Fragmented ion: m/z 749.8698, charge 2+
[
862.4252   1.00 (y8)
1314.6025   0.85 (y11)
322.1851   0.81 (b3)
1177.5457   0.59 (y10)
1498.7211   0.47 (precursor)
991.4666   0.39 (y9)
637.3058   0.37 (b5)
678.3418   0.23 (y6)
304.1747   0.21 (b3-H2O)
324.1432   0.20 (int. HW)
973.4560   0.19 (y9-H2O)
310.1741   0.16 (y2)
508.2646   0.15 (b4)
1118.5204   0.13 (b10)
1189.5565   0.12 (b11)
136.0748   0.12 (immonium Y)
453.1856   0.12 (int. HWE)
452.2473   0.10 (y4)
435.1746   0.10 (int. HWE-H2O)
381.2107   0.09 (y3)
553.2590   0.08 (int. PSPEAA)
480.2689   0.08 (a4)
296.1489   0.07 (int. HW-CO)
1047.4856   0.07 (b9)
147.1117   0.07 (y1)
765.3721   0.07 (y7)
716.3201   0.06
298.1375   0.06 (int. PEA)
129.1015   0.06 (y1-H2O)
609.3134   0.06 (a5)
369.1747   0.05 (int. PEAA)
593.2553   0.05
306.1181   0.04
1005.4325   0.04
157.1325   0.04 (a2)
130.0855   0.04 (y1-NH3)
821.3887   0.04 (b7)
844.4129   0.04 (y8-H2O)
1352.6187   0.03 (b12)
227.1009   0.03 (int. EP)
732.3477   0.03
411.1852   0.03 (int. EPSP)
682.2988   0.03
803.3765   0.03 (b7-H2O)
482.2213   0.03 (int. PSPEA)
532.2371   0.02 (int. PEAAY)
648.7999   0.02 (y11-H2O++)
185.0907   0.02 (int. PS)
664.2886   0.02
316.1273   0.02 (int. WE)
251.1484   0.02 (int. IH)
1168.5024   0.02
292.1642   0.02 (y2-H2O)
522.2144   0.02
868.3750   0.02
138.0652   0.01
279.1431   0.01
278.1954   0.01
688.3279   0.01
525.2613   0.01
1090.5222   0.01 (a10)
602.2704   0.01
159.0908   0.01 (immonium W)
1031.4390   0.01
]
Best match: AIHWEPSPEAAYK
Confidence: 99%
PTMs: none | Chemical formula: C70H99N17O20 | Calculated monoisotopic mass: 1497.7252 Da | Mass error: -0.1 ppm | Intensity explained: 95% | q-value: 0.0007 | Peptide ends: one end was not made by the enzyme | Order taken from the database: A1-I2, P8-E9

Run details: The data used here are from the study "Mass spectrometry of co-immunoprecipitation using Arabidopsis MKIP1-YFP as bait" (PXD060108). The sample was prepared from Arabidopsis thaliana. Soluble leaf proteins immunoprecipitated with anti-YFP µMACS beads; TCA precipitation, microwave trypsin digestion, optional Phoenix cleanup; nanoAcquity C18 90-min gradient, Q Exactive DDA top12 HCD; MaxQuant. Protease used: trypsin. The measurements were made on Q Exactive. Processing: isotope clusters collapsed and converted to charge 1; other peaks left as measured.